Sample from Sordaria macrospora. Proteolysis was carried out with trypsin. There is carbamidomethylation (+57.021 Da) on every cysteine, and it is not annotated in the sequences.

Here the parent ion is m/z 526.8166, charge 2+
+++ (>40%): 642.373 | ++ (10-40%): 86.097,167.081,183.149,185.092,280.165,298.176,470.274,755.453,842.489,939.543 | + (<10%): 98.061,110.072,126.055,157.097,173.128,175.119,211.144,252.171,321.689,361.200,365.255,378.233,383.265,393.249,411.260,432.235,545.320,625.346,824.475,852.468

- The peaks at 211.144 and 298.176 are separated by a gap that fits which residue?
  Gap of 87.032 observed, consistent with residue mass 87.032 for serine (S).

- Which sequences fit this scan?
  1) IPSLPLAWR [99%]

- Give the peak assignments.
  642.373 = y5 | 842.489 = y7 | 86.097 = imm(L/I) | 280.165 = b3-18 | 185.092 = int(PS) | 298.176 = b3 | 939.543 = y8 | 755.453 = y6 | 167.081 = int(PS-18) | 470.274 = y8^2+ | 183.149 = a2 | 211.144 = b2 | 321.689 = y5^2+ | 383.265 = a4 | 157.097 = int(PS-28) | 545.320 = y4 | 175.119 = y1 | 432.235 = y3 | 625.346 = y5-17 | 378.233 = y6^2+ | 361.200 = y2 | 824.475 = y7-18 | 411.260 = b4 | 393.249 = b4-18

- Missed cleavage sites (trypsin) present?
  Count: 0.

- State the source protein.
  Uncharacterized protein (SMACR_01063, A0A8S8ZGW3), residues 473 to 481.

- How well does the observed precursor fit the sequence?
  Error in ppm: +0.8 (calculated m/z 526.8162).